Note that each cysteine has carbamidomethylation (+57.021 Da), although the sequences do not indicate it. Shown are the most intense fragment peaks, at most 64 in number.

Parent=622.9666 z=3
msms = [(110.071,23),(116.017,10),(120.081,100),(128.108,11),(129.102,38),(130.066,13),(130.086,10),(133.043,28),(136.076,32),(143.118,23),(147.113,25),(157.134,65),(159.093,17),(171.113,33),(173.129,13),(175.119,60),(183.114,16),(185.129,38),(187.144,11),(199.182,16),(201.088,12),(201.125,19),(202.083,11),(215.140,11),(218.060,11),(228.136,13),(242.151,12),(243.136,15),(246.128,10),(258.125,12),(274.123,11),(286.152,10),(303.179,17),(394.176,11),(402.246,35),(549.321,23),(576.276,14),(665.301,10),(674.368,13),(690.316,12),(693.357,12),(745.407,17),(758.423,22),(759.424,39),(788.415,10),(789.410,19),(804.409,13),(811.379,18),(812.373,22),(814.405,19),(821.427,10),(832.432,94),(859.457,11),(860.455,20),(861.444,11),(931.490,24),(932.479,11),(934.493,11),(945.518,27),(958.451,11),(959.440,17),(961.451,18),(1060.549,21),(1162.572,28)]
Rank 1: LGGSNFEGCISN(-nh3)VFVQR
Match confidence: 75%
Identified fragments: y(1) +R = 175.119 | y(2) +Q = 303.179 | y(3) +V = 402.246 | y(4) +F = 549.321 | y(6) +N(-nh3)V = 745.407 | y(7) +S = 832.432 | y(8) +I = 945.518 | y(10) +GC = 1162.572 | b(2) +LG = 171.113 | b(3) +G = 228.136 | b(6) +SNF = 576.276 | y(2)-NH3 = 286.152 | y(14)-H2O 2+ = 811.379 | a(2) = 143.118 | internal-GGS = 202.083 | imm(F) = 120.081 | imm(C(cam)) = 133.043

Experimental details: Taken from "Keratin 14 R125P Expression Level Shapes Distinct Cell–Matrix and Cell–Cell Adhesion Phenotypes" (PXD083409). Source organism: Homo sapiens. Sample conditions: material: integrin adhesion complexes from keratinocytes; time: 72 h culture; extract: DTBP-crosslinked integrin adhesion complex isolation, in-gel trypsin digestion. Proteolysis: trypsin. What were the spectra measured on? Q Exactive HF.